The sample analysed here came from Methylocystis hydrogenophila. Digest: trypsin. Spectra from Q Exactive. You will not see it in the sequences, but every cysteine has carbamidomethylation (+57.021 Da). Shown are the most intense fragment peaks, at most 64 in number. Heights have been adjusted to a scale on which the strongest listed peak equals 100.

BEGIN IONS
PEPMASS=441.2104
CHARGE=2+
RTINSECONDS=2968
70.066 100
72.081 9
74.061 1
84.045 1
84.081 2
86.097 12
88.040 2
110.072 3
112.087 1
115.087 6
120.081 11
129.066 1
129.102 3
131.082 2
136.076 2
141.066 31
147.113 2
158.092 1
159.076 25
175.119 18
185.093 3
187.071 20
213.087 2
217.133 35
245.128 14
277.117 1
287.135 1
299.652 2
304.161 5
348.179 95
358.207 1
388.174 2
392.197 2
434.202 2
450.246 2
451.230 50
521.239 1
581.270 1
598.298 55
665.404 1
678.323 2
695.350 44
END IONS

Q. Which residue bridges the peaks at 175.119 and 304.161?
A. Measured gap 129.042 versus residue mass 129.043: a match to glutamate (E).

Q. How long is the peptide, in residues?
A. Peptide length = 7 residues.

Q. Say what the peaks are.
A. 175.119 y1, 304.161 y2, 451.230 y3, 598.298 y4, 299.652 y4 2+, 695.350 y5, 348.179 y5 2+, 187.071 b2, 158.092 y1-NH3, 287.135 y2-NH3, 434.202 y3-NH3, 581.270 y4-NH3, 678.323 y5-NH3, 159.076 a2, 185.093 DP-CO internal, 213.087 DP internal, 217.133 PF-CO internal, 245.128 PF internal, 277.117 FE internal, 392.197 PFF internal, 521.239 PFFE internal, 70.066 immonium P, 84.045 immonium E-H2O, 88.040 immonium D, 112.087 immonium R-NH3, 120.081 immonium F

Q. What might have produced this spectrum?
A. ADPFFER
Chance of being right: 99%
Competing matches: n/a

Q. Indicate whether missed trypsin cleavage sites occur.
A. No missed sites.